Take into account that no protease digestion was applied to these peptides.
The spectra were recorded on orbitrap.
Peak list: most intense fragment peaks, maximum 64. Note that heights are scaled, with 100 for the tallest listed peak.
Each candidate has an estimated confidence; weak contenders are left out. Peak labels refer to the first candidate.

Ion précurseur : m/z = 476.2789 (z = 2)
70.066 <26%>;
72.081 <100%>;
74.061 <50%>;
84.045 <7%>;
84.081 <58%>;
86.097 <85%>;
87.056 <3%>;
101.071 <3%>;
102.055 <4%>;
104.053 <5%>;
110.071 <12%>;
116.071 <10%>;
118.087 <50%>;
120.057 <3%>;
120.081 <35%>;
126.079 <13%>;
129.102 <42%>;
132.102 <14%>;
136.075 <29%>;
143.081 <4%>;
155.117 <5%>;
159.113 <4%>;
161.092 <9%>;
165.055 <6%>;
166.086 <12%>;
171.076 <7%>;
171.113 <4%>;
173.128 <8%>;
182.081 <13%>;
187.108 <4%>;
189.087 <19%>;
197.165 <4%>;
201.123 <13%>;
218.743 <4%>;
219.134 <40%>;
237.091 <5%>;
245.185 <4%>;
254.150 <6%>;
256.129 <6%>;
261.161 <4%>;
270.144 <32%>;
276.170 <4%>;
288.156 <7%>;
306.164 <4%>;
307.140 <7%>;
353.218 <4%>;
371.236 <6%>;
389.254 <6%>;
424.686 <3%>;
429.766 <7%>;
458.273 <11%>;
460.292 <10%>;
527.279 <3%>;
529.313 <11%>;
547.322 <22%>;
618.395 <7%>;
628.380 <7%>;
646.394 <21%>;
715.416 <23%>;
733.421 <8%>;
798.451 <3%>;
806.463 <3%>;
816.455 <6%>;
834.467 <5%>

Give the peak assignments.
72.081 [imm V] | 86.097 [imm L/I] | 84.081 [imm K-NH3] | 74.061 [imm T] | 118.087 [y1] | 219.134 [y2] | 120.081 [imm F] | 715.416 [b7-H2O] | 547.322 [b5] | 646.394 [b6] | 189.087 [ST internal] | 201.123 [y2-H2O] | 529.313 [b5-H2O] | 460.292 [b4] | 161.092 [ST-CO internal] | 733.421 [b7] | 288.156 [y3-H2O] | 628.380 [b6-H2O] | 171.076 [ST-H2O internal] | 618.395 [a6] | 389.254 [b3] | 816.455 [b8-H2O] | 834.467 [b8] | 306.164 [y3] | 159.113 [SV-CO internal] | 187.108 [SV internal] | 276.170 [b2] | 261.161 [FL internal]

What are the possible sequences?
KFLASVSTV
Posterior probability: 99%

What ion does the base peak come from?
m/z 72.081 represents imm V, namely the immonium ion of valine.

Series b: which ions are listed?
b2, b3, b4, b5, b6, b7 and b8.

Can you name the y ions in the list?
y1, y2 and y3.